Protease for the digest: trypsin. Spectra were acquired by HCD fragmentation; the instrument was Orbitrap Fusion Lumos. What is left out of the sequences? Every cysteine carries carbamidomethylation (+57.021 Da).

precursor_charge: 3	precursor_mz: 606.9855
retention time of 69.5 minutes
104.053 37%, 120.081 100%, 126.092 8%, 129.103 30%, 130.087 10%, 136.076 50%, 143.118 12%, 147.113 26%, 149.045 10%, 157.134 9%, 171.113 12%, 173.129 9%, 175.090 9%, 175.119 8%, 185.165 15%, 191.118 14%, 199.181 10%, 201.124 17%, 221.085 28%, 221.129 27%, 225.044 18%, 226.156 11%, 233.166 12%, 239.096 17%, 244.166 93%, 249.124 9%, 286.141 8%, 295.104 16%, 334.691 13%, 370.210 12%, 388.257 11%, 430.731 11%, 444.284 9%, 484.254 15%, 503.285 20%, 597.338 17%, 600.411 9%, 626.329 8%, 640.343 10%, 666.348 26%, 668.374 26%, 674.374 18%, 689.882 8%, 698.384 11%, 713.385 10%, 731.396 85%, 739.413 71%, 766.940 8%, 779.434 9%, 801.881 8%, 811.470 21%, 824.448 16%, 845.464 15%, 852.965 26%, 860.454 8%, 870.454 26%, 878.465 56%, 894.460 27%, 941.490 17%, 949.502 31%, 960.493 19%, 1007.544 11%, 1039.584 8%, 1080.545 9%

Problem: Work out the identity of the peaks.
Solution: y(1) = 147.113 | y(2) = 244.166 | y(4) = 444.284 | y(6) = 674.374 | y(7) = 731.396 | y(8) = 878.465 | y(9) = 949.502 | y(10) = 1080.545 | b(6) = 484.254 | b(7) = 597.338 | b(8) = 668.374 | b(9) = 739.413 | b(10) = 870.454 | b(11) = 941.490 | y(1)-17 = 130.087 | y(2)-18 = 226.156 | y(7)-18 = 713.385 | y(8)-18^2 = 430.731 | a(2) = 129.103 | internal SI-28 = 173.129 | internal SI = 201.124 | imm. M = 104.053 | imm. F = 120.081

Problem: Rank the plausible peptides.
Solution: VGGAQAIAAMAFGTESIPK
Match probability: 0.99
Other contenders: none close

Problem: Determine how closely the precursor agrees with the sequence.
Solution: theoretical_mz=606.9855; error=+0.1 ppm.

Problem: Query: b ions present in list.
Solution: b6, b7, b8, b9, b10 and b11.

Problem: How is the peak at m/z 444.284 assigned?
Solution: It is y(4) at m/z 444.284: the last 4 residues (SIPK), charge 1+.